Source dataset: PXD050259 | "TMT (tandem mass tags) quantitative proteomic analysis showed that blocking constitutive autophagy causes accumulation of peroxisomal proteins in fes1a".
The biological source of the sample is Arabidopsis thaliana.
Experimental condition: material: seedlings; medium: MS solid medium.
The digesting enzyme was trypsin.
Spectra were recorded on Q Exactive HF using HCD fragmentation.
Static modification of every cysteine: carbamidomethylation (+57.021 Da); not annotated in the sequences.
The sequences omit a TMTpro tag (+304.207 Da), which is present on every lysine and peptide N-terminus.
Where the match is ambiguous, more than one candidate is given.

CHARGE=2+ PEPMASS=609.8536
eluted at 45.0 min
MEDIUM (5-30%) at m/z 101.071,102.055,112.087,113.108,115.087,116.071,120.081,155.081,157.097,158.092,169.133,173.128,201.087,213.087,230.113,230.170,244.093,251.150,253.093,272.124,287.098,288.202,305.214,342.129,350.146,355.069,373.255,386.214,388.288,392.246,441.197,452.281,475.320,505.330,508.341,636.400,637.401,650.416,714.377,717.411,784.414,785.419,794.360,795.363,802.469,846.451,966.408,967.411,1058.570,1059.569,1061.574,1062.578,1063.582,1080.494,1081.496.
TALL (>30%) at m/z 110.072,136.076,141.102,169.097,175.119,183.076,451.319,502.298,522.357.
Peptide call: SIPDEVVR - 0.90
Formula: C47[13C]7H92N12[15N]2O17
Error: -1.1 ppm
Bond coverage: 5 of 7
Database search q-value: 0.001
Observed mass: 1217.693 Da
Order not shown by the fragments: P3-D4
Fragment matches: y1 at 175.119; y3 at 373.255; y4 at 502.298; y6 at 714.377; b1 at 392.246; b2 at 505.330; b4 at 717.411; b5 at 846.451; y1-17 at 158.092; immonium E at 102.055; immonium R-17 at 112.087; whole tag at 305.214